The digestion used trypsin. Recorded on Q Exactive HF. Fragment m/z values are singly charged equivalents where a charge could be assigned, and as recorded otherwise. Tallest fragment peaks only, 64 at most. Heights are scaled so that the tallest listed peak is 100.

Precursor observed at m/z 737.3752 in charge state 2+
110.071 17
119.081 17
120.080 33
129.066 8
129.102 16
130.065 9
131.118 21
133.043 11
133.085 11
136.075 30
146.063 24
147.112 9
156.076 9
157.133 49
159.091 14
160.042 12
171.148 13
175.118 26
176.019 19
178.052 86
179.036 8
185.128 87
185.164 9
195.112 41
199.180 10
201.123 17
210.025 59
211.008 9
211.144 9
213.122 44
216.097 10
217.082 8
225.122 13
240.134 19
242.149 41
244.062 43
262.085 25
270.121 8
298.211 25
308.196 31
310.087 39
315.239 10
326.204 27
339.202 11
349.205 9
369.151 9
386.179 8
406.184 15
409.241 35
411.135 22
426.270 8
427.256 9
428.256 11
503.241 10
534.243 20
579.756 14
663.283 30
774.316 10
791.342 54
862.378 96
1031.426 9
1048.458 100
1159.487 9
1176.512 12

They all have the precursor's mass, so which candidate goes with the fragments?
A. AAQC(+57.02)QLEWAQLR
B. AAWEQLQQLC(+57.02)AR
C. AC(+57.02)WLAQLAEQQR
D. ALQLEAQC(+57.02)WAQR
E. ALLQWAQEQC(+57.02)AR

Candidate E, ALLQWAQEQC(+57.02)AR. A count of matched b and y ions gives 1 for A, 2 for B, 1 for C, 4 for D and 11 for E.

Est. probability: 0.90
Fragment annotation:
133.043 immonium C(cam)
157.133 a2
159.091 immonium W
175.118 y1
185.128 b2
242.149 int. LQ
298.211 b3
386.179 int. QWA
406.184 y3
409.241 b4-17
426.270 b4
534.243 y4
579.756 y9-18^2+
663.283 y5
774.316 y6-17
791.342 y6
862.378 y7
1031.426 y8-17
1048.458 y8
1159.487 y9-17
1176.512 y9